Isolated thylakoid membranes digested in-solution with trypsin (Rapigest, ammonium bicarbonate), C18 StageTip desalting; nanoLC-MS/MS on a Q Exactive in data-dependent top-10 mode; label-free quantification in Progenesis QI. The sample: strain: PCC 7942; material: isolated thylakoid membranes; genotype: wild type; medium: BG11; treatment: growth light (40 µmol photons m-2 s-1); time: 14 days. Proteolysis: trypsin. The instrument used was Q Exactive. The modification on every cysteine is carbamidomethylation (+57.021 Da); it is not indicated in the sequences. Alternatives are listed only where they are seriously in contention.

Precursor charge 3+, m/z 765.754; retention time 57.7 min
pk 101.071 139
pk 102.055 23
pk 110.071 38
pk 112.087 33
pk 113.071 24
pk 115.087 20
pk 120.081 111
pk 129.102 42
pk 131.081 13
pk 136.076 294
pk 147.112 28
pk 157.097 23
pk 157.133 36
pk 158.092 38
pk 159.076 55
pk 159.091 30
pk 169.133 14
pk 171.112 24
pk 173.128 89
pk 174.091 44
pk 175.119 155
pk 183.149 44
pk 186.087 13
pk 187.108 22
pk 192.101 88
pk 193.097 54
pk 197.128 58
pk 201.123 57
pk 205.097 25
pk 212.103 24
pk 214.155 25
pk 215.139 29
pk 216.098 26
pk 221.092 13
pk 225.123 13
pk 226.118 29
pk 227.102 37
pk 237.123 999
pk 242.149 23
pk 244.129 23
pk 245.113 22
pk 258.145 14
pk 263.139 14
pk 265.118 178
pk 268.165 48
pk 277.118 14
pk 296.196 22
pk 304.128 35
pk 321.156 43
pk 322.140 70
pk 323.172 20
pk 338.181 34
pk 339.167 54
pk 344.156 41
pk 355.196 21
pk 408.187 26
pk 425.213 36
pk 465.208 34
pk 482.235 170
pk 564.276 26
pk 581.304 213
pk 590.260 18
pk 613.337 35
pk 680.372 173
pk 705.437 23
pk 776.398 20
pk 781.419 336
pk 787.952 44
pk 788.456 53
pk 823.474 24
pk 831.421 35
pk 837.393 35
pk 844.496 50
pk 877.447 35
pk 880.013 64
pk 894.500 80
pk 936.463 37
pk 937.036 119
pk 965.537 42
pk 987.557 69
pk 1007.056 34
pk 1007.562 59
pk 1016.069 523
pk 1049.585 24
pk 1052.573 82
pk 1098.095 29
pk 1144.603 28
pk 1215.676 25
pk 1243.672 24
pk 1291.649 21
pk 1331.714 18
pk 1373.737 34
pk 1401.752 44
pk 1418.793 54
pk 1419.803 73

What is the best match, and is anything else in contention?
TYGTNAIRPIGVSAITVVGSYR
Certainty: very strong, 99%
Alternative assignments: none close

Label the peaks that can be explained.
175.119 is y1 +R, 338.181 is y2 +Y, 425.213 is y3 +S, 482.235 is y4 +G, 581.304 is y5 +V, 680.372 is y6 +V, 781.419 is y7 +T, 894.500 is y8 +I, 965.537 is y9 +A, 1052.573 is y10 +S, 1418.793 is y14, 787.952 is y15++ +R, 844.496 is y16++ +I, 880.013 is y17++ +A, 937.036 is y18++ +N, 987.557 is y19++ +T, 1016.069 is y20++ +G, 265.118 is b2 +TY, 322.140 is b3 +G, 877.447 is b8, 1144.603 is b11 +PIG, 1243.672 is b12 +V, 1401.752 is b14 +SA, 158.092 is y1-NH3, 321.156 is y2-NH3, 408.187 is y3-NH3, 465.208 is y4-NH3, 564.276 is y5-NH3, 1007.056 is y20-H2O++, 1007.562 is y20-NH3++, 304.128 is b3-H2O, 590.260 is b6-H2O, 613.337 is b12-H2O++, 237.123 is a2, 1215.676 is a12, 129.102 is internal-GV-CO, 131.081 is internal-GT-CO, 157.097 is internal-GV, 159.076 is internal-GT, 171.112 is internal-IG, 173.128 is internal-TV-CO, 186.087 is internal-NA, 187.108 is internal-VS, 193.097 is internal-YG-CO, 197.128 is internal-IT-H2O, 201.123 is internal-TV, 215.139 is internal-IT, 216.098 is internal-TN, 221.092 is internal-YG, 226.118 is internal-GVS-H2O, 244.129 is internal-GVS, 258.145 is internal-VSA, 268.165 is internal-PIG, 344.156 is internal-GTNA, 112.087 is immonium R-NH3, 136.076 is immonium Y, 788.456 is y15++ M+1, 1419.803 is y14 M+1

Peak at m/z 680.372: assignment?
The peak at m/z 680.372 is assigned to y6, which represents the last 6 residues (VVGSYR), charge 1+.

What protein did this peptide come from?
Uncharacterized protein (Synpcc7942_1434, Q31NA5), residues 116 to 137.

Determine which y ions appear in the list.
y1, y2, y3, y4, y5, y6, y7, y8, y9, y10, y14, y15, y16, y17, y18, y19 and y20.

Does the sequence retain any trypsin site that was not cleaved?
None present.